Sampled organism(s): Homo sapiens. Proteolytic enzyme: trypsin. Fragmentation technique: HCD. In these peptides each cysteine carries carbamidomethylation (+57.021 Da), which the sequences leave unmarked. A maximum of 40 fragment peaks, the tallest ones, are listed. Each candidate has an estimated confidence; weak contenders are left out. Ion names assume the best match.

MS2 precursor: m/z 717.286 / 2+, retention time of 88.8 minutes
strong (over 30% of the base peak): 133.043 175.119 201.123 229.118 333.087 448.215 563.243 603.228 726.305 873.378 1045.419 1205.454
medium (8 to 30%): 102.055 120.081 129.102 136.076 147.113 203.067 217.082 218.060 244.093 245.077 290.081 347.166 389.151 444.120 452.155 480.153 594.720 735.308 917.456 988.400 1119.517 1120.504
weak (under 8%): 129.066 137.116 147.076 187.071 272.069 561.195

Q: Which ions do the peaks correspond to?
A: 102.055: immonium E | 120.081: immonium F | 133.043: immonium C(cam) | 136.076: immonium Y | 175.119: y1 | 201.123: a2 | 217.082: internal-N(+0.98)T | 218.060: internal-CG | 229.118: b2 | 272.069: internal-EC-H2O | 290.081: internal-EC | 333.087: internal-CGD | 347.166: y3 | 389.151: b3 | 448.215: y4 | 480.153: internal-CGDF | 561.195: b5 | 563.243: y5 | 594.720: y10-NH3 2+ | 603.228: y10 2+ | 726.305: y6 | 873.378: y7 | 988.400: y8 | 1045.419: y9 | 1205.454: y10

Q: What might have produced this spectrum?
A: {"VECGDFYN(+0.98)TGDR": "near certain, 99%"}

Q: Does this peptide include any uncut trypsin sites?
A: None were missed.